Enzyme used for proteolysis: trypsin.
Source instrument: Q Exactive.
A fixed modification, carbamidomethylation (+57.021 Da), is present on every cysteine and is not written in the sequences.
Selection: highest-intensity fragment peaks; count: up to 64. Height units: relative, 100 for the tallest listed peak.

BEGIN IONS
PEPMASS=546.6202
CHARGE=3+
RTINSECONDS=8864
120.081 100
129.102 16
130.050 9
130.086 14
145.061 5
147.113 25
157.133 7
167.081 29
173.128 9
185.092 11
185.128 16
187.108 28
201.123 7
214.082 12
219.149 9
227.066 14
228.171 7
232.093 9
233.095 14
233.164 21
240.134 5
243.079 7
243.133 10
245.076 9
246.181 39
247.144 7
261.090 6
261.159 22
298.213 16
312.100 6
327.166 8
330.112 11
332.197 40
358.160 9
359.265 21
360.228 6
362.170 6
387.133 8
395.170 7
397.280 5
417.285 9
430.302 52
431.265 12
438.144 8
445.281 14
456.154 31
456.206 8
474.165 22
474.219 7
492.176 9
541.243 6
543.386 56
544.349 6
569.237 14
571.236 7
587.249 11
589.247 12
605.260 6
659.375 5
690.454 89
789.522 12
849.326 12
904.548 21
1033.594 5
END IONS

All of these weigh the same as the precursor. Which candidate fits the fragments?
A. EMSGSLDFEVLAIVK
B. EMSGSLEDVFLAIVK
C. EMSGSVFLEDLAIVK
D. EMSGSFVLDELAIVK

B, namely EMSGSLEDVFLAIVK. Matched b and y ions stand at 9 for A, 13 for B, 7 for C and 7 for D.

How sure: secure, 99%
Assigned peaks: 120.081 -> immonium F, 129.102 -> y1-H2O, 130.086 -> y1-NH3, 145.061 -> int(SG), 147.113 -> y1, 157.133 -> int(LA-CO), 173.128 -> int(SL-CO), 185.128 -> int(LA), 201.123 -> int(SL), 214.082 -> int(SGS-H2O), 219.149 -> int(VF-CO), 227.066 -> int(ED-H2O), 228.171 -> y2-H2O, 232.093 -> int(SGS), 233.095 -> a2, 233.164 -> int(FL-CO), 243.079 -> b2-H2O, 243.133 -> int(LE), 245.076 -> int(ED), 246.181 -> y2, 247.144 -> int(VF), 261.090 -> b2, 261.159 -> int(FL), 298.213 -> int(LAI), 330.112 -> b3-H2O, 332.197 -> int(FLA), 358.160 -> int(LED), 359.265 -> y3, 360.228 -> int(VFL), 362.170 -> int(DVF), 387.133 -> b4-H2O, 397.280 -> int(LAIV), 430.302 -> y4, 431.265 -> int(VFLA), 445.281 -> int(FLAI), 474.165 -> b5-H2O, 492.176 -> b5, 543.386 -> y5, 587.249 -> b6-H2O, 605.260 -> b6, 690.454 -> y6, 789.522 -> y7, 849.326 -> b8, 904.548 -> y8, 1033.594 -> y9